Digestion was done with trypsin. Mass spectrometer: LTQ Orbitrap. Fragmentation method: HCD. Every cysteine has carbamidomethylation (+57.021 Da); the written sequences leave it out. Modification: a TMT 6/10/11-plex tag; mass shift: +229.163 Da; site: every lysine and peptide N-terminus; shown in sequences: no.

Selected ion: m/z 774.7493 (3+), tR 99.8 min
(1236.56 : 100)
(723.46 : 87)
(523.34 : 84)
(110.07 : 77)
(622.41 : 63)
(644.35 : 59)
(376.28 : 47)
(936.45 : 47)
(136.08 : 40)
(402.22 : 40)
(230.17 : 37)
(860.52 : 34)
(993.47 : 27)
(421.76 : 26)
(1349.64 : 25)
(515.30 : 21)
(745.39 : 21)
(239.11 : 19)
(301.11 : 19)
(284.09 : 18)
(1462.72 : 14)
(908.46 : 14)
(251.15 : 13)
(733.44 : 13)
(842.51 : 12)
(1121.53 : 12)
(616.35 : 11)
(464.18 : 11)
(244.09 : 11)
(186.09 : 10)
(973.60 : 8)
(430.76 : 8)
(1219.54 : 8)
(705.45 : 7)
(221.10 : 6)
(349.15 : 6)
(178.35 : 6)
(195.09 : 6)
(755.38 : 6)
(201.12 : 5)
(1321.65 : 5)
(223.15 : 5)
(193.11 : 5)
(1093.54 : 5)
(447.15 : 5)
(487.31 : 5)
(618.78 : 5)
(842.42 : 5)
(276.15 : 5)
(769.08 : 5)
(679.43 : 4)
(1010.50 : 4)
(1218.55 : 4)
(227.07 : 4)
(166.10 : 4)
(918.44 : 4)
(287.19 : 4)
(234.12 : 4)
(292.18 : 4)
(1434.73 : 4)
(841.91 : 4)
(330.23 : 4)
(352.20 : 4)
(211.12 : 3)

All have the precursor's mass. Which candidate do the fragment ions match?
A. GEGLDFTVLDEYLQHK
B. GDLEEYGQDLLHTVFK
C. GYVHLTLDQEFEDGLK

B, namely GDLEEYGQDLLHTVFK.

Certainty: almost certain
Marked peaks:
110.07 → Imm-H
136.08 → Imm-Y
186.09 → int. GQ
201.12 → int. TV
211.12 → int. HT-CO
221.10 → int. HT-H2O
223.15 → int. LH-CO
230.17 → whole tag
239.11 → int. HT
244.09 → int. QD
251.15 → int. LH
287.19 → b1
301.11 → int. GQD
349.15 → int. YGQ
352.20 → int. LHT
376.28 → y1
402.22 → b2
421.76 → y5-H2O^2
430.76 → y5^2
464.18 → int. YGQD
487.31 → y6^2
515.30 → b3
523.34 → y2
616.35 → a4
622.41 → y3
644.35 → b4
705.45 → y4-H2O
723.46 → y4
755.38 → b5-H2O
769.08 → prec-NH3^3
841.91 → b13-H2O^2
842.42 → b13-H2O^2 M+1
842.51 → y5-H2O
860.52 → y5
908.46 → a6
918.44 → b6-H2O
936.45 → b6
973.60 → y6
993.47 → b7
1093.54 → a8
1121.53 → b8
1218.55 → b9-H2O
1219.54 → b9-NH3
1236.56 → b9
1321.65 → a10
1349.64 → b10
1434.73 → a11
1462.72 → b11